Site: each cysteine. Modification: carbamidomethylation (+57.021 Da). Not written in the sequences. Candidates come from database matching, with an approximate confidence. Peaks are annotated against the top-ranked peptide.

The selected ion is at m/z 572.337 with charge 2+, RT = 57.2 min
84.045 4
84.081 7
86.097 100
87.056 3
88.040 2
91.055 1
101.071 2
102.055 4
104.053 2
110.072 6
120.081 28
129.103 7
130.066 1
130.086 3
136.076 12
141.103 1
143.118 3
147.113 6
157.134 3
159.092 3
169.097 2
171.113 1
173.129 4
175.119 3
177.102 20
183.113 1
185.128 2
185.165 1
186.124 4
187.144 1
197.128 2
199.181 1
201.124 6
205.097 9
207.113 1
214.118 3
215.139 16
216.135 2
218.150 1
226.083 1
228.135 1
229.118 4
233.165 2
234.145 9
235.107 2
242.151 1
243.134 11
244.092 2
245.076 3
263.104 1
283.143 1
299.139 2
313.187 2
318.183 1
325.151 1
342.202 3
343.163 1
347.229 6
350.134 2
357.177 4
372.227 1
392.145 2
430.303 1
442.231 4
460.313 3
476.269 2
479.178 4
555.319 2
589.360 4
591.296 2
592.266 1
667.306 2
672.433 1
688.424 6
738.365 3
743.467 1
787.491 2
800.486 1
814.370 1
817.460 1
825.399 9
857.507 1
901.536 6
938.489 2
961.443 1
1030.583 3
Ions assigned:
y1	147.113
y2	234.145
y3	347.229
y4	460.313
y5	589.360
y6	688.424
y7	787.491
y8	901.536
y9	1030.583
b2	243.134
b3	357.177
b5	555.319
y1-H2O	129.103
y1-NH3	130.086
y2-H2O	216.135
a2	215.139
internal-LS-CO	173.129
internal-LS-H2O	183.113
internal-NV-CO	186.124
internal-LS	201.124
internal-NV	214.118
internal-EN-H2O	226.083
internal-VE	229.118
internal-EN	244.092
internal-NVV	313.187
internal-ENV-H2O	325.151
internal-VEL	342.202
internal-ENV	343.163
internal-ENVV	442.231
immonium E-H2O	84.045
immonium K-NH3	84.081
immonium L/I	86.097
immonium N	87.056
immonium E	102.055
Putative IDs:
1) IENVVELLSK: 99%
Formula: C51H90N12O17 | Calculated monoisotopic mass: 1142.6547 Da | Intensity explained: 61% | Neutral mass: 1142.659 Da | Order not fixed by the main ion series: none
Probably mixed in: GFLSFDEISK (2+, m/z 571.79): b2 205.097, b3 318.183, y4 476.269, y5 591.296, b6 667.306, y6 738.365, y7 825.399, y8 938.489

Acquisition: Proteins were digested with trypsin. Fragmented using HCD.